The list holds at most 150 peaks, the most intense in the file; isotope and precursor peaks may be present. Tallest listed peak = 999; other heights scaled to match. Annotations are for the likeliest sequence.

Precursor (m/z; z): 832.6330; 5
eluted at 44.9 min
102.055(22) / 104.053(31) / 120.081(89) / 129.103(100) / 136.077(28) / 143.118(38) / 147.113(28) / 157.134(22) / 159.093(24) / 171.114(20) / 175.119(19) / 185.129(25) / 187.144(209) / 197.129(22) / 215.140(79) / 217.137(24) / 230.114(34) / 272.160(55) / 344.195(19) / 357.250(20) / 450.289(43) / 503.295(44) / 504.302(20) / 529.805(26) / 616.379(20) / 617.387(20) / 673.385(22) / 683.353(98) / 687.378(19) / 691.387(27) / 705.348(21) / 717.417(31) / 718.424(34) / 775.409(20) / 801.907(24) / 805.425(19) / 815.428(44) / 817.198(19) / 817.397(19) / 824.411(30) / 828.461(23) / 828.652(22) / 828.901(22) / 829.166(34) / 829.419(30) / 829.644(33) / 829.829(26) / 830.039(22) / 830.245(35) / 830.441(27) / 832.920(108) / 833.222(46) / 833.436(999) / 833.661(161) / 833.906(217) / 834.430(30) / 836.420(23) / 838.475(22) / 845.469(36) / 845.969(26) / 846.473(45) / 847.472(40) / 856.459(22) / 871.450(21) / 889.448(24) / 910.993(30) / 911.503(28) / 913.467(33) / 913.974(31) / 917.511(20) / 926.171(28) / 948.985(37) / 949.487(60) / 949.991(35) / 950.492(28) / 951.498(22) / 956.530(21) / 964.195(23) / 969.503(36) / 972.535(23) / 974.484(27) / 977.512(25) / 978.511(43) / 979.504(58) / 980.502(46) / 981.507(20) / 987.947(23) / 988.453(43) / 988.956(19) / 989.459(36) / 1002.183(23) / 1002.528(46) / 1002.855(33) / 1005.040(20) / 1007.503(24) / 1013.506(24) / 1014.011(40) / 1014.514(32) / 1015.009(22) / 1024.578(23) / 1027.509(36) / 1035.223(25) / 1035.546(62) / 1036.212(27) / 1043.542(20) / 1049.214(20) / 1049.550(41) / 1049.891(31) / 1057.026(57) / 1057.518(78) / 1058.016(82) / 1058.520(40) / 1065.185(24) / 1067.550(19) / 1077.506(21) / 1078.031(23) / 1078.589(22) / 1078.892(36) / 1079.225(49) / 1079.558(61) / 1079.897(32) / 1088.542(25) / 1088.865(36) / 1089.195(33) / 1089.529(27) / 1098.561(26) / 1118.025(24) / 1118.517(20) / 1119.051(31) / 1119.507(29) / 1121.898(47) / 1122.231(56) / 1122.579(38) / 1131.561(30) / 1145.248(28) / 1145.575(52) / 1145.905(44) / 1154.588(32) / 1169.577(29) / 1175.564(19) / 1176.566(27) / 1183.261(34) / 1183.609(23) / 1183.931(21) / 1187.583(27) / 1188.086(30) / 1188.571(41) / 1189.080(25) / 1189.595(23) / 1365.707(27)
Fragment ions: 147.113 -> y1 | 187.144 -> y3^2 | 673.385 -> y6 | 917.511 -> y8 | 913.467 -> y15^2 | 948.985 -> y16^2 | 1013.506 -> y17^2 | 1057.026 -> y18^2 | 1187.583 -> y20^2 | 215.140 -> b2 | 272.160 -> b3 | 129.103 -> y1-H2O | 197.129 -> b2-H2O | 102.055 -> imm(E) | 104.053 -> imm(M) | 120.081 -> imm(F) | 136.077 -> imm(Y) | 913.974 -> y15^2 isotope | 949.487 -> y16^2 isotope | 949.991 -> y16^2 2nd isotope | 950.492 -> y16^2 3rd isotope | 1014.011 -> y17^2 isotope | 1014.514 -> y17^2 2nd isotope | 1015.009 -> y17^2 3rd isotope | 1057.518 -> y18^2 isotope | 1058.016 -> y18^2 2nd isotope | 1058.520 -> y18^2 3rd isotope | 1188.086 -> y20^2 isotope
Hits:
1. TLGITQLAVAINKM[Oxidation]DTVNFSEADYNEMKKMLGDQLLK, probability 90%
Chemical formula: C181H300N46O59S3 | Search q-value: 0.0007 | Protein match: Elongation factor 1-alpha (tuf, Q6LXI1) | Order not fixed by the main ion series: T1-L2, I4-V17, N18-F19, D23-K29, M30-L31, G32-Q34
Likely also present: MIKDERWEGVYSFEDSPYLMETLTNLR/4 at m/z 831.40, with 175.119 -> y1 | 503.295 -> y4 | 616.379 -> y5 | 846.473 -> y7 | 977.512 -> y8

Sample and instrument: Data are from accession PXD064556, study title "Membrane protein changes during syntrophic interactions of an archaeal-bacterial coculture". Species in the dataset: Nitratidesulfovibrio vulgaris str. Hildenborough and Methanococcus maripaludis S2. Sample conditions: treatment: monoculture; material: whole cells; medium: CCMA medium, anaerobic, 37 °C; time: stationary phase. Digested with trypsin. Fragmentation: HCD; instrument: Orbitrap Exploris 480.